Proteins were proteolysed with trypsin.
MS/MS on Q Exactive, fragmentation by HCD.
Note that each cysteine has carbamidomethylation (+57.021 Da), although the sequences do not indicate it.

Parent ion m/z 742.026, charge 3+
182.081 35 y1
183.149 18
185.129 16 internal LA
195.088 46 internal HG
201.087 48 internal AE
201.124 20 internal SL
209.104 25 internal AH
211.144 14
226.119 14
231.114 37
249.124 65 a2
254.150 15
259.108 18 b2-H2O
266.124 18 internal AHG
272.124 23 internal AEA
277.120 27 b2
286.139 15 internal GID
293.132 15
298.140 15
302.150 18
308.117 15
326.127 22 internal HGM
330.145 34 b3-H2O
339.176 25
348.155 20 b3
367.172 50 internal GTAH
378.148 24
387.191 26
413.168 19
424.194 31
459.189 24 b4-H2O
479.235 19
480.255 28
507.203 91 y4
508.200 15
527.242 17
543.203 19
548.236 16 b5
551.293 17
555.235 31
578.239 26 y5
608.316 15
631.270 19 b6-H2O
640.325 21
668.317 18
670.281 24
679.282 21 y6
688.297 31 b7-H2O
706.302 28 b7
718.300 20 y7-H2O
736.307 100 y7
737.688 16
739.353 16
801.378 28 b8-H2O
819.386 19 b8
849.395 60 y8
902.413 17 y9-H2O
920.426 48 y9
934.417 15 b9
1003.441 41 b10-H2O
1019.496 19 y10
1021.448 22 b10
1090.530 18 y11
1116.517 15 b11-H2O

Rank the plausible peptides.
1) EFAEATGIDSLAVAIGTAHGMY - 0.99

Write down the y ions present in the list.
y1, y4, y5, y6, y7, y8, y9, y10 and y11.

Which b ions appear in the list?
b2, b3, b5, b7, b8, b9 and b10.

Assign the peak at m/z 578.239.
At m/z 578.239 the ion is y5, which denotes the last 5 residues (AHGMY), charge 1+.